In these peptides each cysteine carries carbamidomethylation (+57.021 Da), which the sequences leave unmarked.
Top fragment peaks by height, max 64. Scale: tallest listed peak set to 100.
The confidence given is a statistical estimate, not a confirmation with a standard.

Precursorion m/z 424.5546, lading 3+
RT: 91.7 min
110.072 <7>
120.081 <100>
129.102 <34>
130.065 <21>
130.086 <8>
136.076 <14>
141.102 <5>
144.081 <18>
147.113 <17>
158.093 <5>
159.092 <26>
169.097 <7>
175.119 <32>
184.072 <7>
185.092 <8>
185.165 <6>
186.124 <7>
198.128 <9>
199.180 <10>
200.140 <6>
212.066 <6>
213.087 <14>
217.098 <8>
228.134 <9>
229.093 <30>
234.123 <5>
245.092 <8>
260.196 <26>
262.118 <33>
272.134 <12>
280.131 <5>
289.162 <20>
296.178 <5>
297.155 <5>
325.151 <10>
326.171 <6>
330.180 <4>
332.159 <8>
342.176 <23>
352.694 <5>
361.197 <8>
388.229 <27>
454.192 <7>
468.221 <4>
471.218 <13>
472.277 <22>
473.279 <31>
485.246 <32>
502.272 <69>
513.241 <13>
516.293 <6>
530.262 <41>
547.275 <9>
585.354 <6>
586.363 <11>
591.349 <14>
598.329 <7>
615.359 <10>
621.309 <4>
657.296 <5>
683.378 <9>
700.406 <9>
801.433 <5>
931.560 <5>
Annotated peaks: 175.12 is y1 | 289.16 is y2 | 388.23 is y3 | 502.27 is y4 | 615.36 is y5 | 801.43 is y6 | 229.09 is b2 | 342.18 is b3 | 471.22 is b4 | 657.30 is b5 | 158.09 is y1-NH3 | 272.13 is y2-NH3 | 485.25 is y4-NH3 | 598.33 is y5-NH3 | 212.07 is b2-NH3 | 325.15 is b3-NH3 | 454.19 is b4-NH3 | 159.09 is imm. W
First choice: NNIEWLNVNR
ID confidence: near certain, 99%
Mods: none
Calculated mass: 1270.6418 Da
Cleavages seen: 8 of 9
From protein: Glutamyl aminopeptidase (Enpep, P16406)
Observed mass: 1270.642 Da
Order not fixed by the main ion series: none

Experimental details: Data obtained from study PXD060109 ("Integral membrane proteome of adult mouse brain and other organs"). The biological material was derived from Mus musculus. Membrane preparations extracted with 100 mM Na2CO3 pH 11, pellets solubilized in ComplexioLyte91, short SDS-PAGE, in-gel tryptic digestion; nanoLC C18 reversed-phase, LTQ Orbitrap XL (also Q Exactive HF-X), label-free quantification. Sample details: genotype: wild type; material: intestine; extract: integral membrane fraction (carbonate-extracted); time: adult. Protease for the digest: trypsin.